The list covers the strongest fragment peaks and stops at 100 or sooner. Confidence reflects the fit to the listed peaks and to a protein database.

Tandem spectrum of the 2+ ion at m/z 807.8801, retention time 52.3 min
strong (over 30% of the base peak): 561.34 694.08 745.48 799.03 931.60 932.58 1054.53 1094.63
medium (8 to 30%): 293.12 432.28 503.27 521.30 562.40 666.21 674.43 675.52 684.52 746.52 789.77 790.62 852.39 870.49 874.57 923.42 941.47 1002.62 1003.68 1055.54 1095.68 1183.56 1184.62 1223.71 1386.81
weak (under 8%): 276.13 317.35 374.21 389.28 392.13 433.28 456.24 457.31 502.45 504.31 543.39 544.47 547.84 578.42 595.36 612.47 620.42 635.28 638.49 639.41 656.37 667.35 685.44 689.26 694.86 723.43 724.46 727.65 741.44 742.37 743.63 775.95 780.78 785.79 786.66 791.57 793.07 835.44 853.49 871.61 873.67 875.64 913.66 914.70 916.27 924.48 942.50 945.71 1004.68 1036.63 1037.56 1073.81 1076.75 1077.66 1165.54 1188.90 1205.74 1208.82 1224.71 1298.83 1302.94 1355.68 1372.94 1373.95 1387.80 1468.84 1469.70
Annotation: y3 = 317.35; b3-H2O = 374.21; y4 = 432.28; y4 isotope = 433.28; b4-H2O = 503.27; b4 = 521.30; y5-H2O = 543.39; y5-H2O isotope = 544.47; y10 2+ = 547.84; y5 = 561.34; y5 isotope = 562.40; b5-H2O = 666.21; y6 = 674.43; y6 isotope = 675.52; b5 = 684.52; b5 isotope = 685.44; y12 2+ = 694.08; b6-H2O = 723.43; b6-H2O isotope = 724.46; b6 = 741.44; b6 isotope = 742.37; y7 = 745.48; y7 isotope = 746.52; precursor-H2O 2+ = 799.03; b7-H2O = 852.39; b7-H2O isotope = 853.49; b7 = 870.49; b7 isotope = 871.61; y8 = 874.57; y8 isotope = 875.64; b8-H2O = 923.42; b8-H2O isotope = 924.48; y9 = 931.60; y9 isotope = 932.58; b8 = 941.47; b8 isotope = 942.50; b9-H2O = 1036.63; b9-H2O isotope = 1037.56; b9 = 1054.53; b9 isotope = 1055.54; y10 = 1094.63; y10 isotope = 1095.68; b10-H2O = 1165.54; b10 = 1183.56; b10 isotope = 1184.62; y11-H2O = 1205.74; y11 = 1223.71; y11 isotope = 1224.71; b12 = 1355.68; y12 = 1386.81; y12 isotope = 1387.80
Candidates, best first: {"EVYEYGEAIEN[Deamidated]GLK": 0.98}
Modified residues: deamidation on N11
Molecular formula: C72H107N15O27
Calculated mass: 1613.7461 Da
Matched intensity: 81%
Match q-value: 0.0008
Protein: Cystathionine beta-lyase family protein involved in aluminum resistance (SAMN02745229_01078, A0A1M5WMY5)
Taxon: Butyrivibrio fibrisolvens
Measured neutral mass: 1613.746 Da
Stretches of unproven order: E1-V2, L13-K14

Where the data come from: The proteins were cleaved with trypsin. The fragments were produced by CID. MS2 resolution: low (0.5 m/z tolerance).